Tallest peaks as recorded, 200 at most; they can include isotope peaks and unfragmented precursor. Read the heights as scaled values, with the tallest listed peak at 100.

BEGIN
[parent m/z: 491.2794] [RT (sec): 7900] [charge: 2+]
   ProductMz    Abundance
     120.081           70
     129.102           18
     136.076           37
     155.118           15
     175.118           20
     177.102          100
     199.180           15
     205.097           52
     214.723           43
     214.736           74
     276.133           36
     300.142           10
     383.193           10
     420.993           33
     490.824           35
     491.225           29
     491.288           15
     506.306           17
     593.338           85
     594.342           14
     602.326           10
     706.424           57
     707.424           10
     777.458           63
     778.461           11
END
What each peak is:
m/z 175.118: y1 +R
m/z 506.306: y4 +FAI
m/z 593.338: y5 +S
m/z 706.424: y6 +I
m/z 777.458: y7 +A
m/z 205.097: b2 +GF
m/z 276.133: b3 +A
m/z 177.102: a2
m/z 120.081: imm(F)
m/z 594.342: y5 13C
m/z 707.424: y6 13C
m/z 778.461: y7 13C
Matches:
* GFAISFAIR	almost certain, 99%
Elemental formula: C47H72N12O11; Calculated mass: 980.5444 Da; Intensity explained: 61%; Bonds covered: 5 of 8; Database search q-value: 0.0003; Protein match: HDOD domain-containing protein (NAMH_1260, B9L5L5); Position in protein: 82-90; Observed mass: 980.544 Da

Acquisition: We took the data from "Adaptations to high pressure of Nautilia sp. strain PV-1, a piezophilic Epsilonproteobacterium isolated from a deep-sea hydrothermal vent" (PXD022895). The sample analysed here came from Nautilia sp. PV-1. enzyme=trypsin. Spectrometer: Q Exactive HF.